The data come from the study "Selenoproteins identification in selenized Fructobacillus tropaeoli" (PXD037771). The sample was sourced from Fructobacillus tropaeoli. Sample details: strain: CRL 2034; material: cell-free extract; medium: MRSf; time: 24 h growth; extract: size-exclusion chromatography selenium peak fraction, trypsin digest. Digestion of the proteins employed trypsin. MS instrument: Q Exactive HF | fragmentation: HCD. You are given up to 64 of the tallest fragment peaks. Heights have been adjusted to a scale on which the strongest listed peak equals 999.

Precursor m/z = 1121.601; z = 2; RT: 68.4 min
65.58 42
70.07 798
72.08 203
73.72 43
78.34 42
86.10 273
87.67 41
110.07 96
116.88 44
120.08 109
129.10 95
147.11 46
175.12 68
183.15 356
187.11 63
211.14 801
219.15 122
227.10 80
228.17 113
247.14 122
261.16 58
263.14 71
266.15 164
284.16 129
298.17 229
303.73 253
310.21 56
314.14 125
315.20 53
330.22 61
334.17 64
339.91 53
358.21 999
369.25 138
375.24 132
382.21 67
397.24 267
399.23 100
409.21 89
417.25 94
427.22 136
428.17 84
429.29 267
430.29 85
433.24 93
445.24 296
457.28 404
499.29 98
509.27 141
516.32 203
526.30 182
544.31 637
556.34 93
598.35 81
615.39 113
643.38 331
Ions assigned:
175.12,y1+
375.24,y3+
187.11,b2+
284.16,b3+
397.24,b4+
544.31,b5+
643.38,b6+
358.21,y3-NH3+
457.28,y4-NH3+
266.15,b3-H2O+
526.30,b5-H2O+
369.25,a4+
516.32,a5+
615.39,a6+
183.15,int(PL-CO)
211.14,int(PL)
219.15,int(FV-CO)
227.10,int(PE)
247.14,int(FV)
261.16,int(LF)
298.17,int(SPL)
314.14,int(PES)
445.24,int(SPLF)
70.07,imm P
72.08,imm V
86.10,imm L/I
120.08,imm F
Best candidate: VSPLFVPESIPNMVSGNVSLR (90%)
Mods: none
Molecular formula: C100H164N26O30S
Calculated monoisotopic mass: 2241.1827 Da
Intensity explained: 74%
Bond coverage: 7 of 20
Precursor neutral mass: 2241.187 Da